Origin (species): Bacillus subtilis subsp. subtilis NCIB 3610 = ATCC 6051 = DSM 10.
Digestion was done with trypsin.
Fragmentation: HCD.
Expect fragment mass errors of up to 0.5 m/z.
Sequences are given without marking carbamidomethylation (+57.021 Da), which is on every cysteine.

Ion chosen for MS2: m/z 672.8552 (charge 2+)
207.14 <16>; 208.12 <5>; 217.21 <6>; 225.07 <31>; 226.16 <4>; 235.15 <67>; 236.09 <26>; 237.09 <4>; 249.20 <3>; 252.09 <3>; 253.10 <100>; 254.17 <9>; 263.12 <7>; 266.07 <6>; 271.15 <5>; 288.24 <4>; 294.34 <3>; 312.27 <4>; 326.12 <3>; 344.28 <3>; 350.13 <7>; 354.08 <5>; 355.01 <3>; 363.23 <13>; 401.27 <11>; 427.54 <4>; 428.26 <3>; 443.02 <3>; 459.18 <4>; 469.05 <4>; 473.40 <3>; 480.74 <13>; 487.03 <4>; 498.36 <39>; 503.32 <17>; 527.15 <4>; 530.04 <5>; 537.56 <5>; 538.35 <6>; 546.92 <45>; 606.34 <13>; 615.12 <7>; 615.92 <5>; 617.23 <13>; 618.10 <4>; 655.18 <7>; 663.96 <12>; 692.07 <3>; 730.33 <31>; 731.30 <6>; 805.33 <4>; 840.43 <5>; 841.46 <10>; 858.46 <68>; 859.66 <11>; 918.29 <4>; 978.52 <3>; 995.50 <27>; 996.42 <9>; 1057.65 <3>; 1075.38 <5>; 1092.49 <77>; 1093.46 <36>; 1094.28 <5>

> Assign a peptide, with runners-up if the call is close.
- DHPHQLSELIR [0.99]

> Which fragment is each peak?
288.24 [y2], 401.27 [y3], 617.23 [y5], 730.33 [y6], 858.46 [y7], 995.50 [y8], 498.36 [y8^2], 1092.49 [y9], 546.92 [y9^2], 253.10 [b2], 350.13 [b3], 487.03 [b4], 615.12 [b5], 1057.65 [b9], 271.15 [y2-NH3], 840.43 [y7-H2O], 841.46 [y7-NH3], 978.52 [y8-NH3], 606.34 [y10-H2O^2], 235.15 [b2-H2O], 469.05 [b4-H2O], 225.07 [a2], 459.18 [a4], 663.96 [parent-H2O^2], 618.10 [y5 isotope], 731.30 [y6 isotope], 859.66 [y7 isotope], 996.42 [y8 isotope], 1093.46 [y9 isotope]

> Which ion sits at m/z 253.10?
The ion observed at m/z 253.10 is b2. It represents the first 2 residues (DH), charge 1+.

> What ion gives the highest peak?
Peak m/z 253.10 -> b2: the first 2 residues (DH), charge 1+.

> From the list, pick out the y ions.
y2, y3, y5, y6, y7, y8 and y9.